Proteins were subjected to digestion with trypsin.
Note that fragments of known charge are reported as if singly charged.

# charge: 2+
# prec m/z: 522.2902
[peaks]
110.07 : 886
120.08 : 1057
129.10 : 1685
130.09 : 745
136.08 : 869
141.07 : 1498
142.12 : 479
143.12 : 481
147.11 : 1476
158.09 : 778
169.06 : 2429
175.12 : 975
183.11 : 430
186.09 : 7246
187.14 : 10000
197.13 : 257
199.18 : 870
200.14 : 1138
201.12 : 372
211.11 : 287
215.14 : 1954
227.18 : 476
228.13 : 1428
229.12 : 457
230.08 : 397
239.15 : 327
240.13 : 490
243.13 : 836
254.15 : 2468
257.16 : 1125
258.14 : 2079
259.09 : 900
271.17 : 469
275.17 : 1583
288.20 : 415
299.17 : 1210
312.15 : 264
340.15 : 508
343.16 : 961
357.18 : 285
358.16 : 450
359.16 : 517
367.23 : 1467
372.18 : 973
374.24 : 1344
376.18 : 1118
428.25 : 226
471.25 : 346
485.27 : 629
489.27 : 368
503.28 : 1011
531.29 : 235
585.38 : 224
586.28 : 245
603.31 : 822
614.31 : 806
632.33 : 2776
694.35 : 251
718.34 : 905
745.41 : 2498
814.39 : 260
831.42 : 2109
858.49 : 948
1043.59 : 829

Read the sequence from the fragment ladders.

A precursor at m/z 522.2902 with charge 2+ means a neutral mass of 1042.566 Da.

y ladder, read from the C-terminal end, beginning with water plus a proton (19.018):
y1 147.11: +128.09 = K
y2 275.17: +128.06 = Q
y3 374.24: +99.07 = V
y4 503.28: +129.04 = E
y5 632.33: +129.05 = E
y6 745.41: +113.08 = L/I
y7 858.49: +113.08 = L/I
Remainder from the last y ion to MH+: 185.08 = tentatively A + N, or G + Q, order unknown

b ladder, read from the N-terminal end, beginning with a proton (1.007):
b2 186.09: +185.08 = tentatively A + N, or G + Q, order unknown
b3 299.17: +113.08 = L/I

The steps fix [gap 185.08]LLEEVQK, where a mass stands for residues that they leave open. L stands for leucine or isoleucine, which have the same mass.

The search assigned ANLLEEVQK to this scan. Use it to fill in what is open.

- AN: calculated 185.080, observed 185.08
Its calculated mass is 1042.566 Da, and the precursor gives 1042.566.

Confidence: very strong, 99%
Fragment annotation: 129.10 y1-18 | 130.09 y1-17 | 147.11 y1 | 158.09 a2 | 169.06 b2-17 | 186.09 b2 | 257.16 y2-18 | 258.14 y2-17 | 271.17 a3 | 275.17 y2 | 299.17 b3 | 340.15 int. EEV-18 | 357.18 int. EVQ | 358.16 int. EEV | 372.18 int. LEE | 374.24 y3 | 471.25 int. LEEV | 485.27 y4-18 | 503.28 y4 | 614.31 y5-18 | 632.33 y5 | 745.41 y6 | 858.49 y7